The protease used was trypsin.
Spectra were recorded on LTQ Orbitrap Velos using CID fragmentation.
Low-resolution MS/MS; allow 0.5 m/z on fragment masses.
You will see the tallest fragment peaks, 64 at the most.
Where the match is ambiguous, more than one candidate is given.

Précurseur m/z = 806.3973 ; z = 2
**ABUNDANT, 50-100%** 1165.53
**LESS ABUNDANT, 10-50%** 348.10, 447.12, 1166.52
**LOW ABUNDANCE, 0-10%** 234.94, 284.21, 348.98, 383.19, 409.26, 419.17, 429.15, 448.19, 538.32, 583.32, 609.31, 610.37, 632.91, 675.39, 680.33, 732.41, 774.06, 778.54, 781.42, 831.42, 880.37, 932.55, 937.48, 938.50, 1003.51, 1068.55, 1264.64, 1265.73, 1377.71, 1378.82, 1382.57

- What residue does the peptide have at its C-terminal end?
  That is arginine (R).

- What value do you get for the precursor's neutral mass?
  Applying (m/z − 1.00728) × 2 yields 1610.780 Da.

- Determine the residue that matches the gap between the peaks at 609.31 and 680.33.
  Between the peaks lies a gap of 71.02, matching alanine (A), for which the residue mass is 71.04.

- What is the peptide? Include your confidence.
  SM(ox)IVPMGVTAAEYAR
Confidence: 99%

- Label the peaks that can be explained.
  b2: 234.94
b3: 348.10
y3: 409.26
a4: 419.17
b4: 447.12
b4+i: 448.19
y4: 538.32
y11^2: 583.32
y5: 609.31
y12^2: 632.91
y6: 680.33
b7: 732.41
y7: 781.42
b8: 831.42
b9: 932.55
y9: 937.48
y9+i: 938.50
b10: 1003.51
y10: 1068.55
y11: 1165.53
y11+i: 1166.52
y12: 1264.64
y12+i: 1265.73
y13: 1377.71
y13+i: 1378.82